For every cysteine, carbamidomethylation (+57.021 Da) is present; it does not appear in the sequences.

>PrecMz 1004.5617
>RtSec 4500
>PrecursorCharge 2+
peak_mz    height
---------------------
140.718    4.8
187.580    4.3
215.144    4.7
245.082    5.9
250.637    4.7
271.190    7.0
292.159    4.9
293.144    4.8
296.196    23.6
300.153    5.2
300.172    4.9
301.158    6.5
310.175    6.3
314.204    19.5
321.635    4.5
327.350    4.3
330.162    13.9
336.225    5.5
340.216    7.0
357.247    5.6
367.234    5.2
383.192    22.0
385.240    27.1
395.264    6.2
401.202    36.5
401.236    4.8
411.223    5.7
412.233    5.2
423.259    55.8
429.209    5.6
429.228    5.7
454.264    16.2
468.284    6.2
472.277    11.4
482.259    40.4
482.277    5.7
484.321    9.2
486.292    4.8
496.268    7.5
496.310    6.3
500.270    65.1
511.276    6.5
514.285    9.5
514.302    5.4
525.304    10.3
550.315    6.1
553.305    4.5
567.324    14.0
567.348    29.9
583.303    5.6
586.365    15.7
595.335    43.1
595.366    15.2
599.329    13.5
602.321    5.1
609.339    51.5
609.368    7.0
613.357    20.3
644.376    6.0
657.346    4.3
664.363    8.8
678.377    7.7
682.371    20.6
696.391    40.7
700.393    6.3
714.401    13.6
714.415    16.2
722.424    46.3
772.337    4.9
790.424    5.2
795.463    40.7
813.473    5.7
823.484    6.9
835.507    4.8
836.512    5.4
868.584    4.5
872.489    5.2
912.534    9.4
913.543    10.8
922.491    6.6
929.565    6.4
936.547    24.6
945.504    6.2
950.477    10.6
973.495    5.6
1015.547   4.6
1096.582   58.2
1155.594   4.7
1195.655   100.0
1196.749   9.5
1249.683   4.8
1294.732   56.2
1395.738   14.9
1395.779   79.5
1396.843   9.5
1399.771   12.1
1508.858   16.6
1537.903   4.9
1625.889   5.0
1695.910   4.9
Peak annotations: 293.144 is y2-NH3+, 296.196 is b3-H2O+, 300.153 is internal LAD, 300.172 is internal LW, 310.175 is y2+, 314.204 is b3+, 330.162 is internal DIT, 357.247 is a4+, 367.234 is b4-H2O+, 385.240 is b4+, 401.202 is internal TLAD, 423.259 is y3+, 472.277 is a5+, 482.259 is b5-H2O+, 500.270 is b5+, 514.302 is internal TLLW, 595.335 is b6-H2O+, 609.339 is y4+, 613.357 is b6+, 696.391 is b7-H2O+, 714.401 is b7+, 722.424 is y5+, 795.463 is b8-H2O+, 813.473 is b8+, 835.507 is y6+, 912.534 is b9+, 913.543 is b9+ isotope, 936.547 is y7+, 1096.582 is y8+, 1155.594 is b11-H2O+, 1195.655 is y9+, 1294.732 is y10+, 1395.779 is y11+, 1399.771 is b13+, 1508.858 is y12+
Ranking:
- VTLADITVVCTLLWLYK, probability 0.99
Theoretical neutral mass: 2007.1115 Da | Mass error: -1.3 ppm | Matched intensity: 65% | Protein's organism: Homo sapiens | Precursor neutral mass: 2007.109 Da | Stretches of unproven order: V1-L3, Y16-K17

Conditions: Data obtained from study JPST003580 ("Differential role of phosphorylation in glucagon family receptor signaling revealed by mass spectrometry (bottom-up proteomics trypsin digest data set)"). The sample material stems from Homo sapiens. Sample details: strain: FreeStyle 293-F; material: cells; treatment: GIP (1-42); dose: 1 µM; time: 10 min. Proteins were digested with trypsin.